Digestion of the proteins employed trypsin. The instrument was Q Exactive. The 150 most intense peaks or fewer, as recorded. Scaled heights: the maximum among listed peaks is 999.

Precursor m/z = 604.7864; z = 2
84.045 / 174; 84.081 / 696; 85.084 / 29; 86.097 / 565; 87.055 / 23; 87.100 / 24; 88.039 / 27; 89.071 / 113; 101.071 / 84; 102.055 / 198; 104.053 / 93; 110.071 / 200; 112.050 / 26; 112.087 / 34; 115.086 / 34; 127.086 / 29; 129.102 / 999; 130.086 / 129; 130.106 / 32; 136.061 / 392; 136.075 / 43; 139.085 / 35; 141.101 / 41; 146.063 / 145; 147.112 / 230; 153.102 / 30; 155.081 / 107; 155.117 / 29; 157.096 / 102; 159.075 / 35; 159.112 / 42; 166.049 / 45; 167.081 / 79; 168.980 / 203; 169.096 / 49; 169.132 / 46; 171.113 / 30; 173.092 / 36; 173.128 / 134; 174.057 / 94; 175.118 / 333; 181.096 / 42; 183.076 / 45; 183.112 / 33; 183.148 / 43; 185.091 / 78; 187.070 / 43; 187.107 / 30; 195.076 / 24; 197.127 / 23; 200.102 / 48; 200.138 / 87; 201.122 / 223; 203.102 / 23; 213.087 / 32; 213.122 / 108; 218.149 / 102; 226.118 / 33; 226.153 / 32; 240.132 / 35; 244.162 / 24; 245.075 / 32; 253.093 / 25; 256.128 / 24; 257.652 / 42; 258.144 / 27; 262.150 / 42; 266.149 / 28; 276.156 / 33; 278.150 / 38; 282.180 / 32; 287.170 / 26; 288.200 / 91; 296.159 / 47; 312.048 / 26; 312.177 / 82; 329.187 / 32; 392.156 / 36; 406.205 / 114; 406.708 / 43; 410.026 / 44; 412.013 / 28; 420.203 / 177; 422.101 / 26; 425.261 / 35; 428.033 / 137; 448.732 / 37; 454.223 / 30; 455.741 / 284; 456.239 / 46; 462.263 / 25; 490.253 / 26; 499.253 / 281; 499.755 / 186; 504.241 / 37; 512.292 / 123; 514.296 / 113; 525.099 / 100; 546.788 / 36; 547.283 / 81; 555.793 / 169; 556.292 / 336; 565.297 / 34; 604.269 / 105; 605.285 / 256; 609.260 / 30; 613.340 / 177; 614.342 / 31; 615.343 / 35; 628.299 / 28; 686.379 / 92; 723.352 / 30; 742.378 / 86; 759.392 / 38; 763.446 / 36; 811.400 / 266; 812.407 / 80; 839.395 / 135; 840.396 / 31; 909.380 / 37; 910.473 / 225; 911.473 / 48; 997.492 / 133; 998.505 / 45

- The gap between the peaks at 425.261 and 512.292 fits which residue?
  Observed 87.031, residue mass 87.032, matched to serine (S).

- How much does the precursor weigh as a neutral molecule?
  Multiplying (m/z − 1.00728) by 2 gives a neutral mass of 1207.558 Da.

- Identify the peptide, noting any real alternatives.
  LSVS[Phospho]ETSLHR 99%

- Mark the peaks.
  immonium L/I	86.10
y1	175.12
y8-H3PO4^2+	455.74
y9-H3PO4^2+	499.25
y7-H3PO4	811.40
y8-H3PO4	910.47
b2	201.12
immonium H	110.07
immonium E	102.06
y9-H3PO4^2+ 13C	499.76
y5	613.34
immonium E-H2O	84.05
precursor-H3PO4^2+	555.79
a2	173.13
y4	512.29
y7-H3PO4^2+	406.21
y6	742.38
y2	312.18
y7-H3PO4 13C	812.41
y8-H3PO4 13C	911.47
y8-H3PO4^2+ 13C	456.24
y7-H3PO4^2+ 13C	406.71
y7	909.38
y3	425.26
immonium R-NH3	112.09
b2-H2O	183.11
b3-H2O	282.18
y5 13C	614.34
immonium L/I 13C	87.10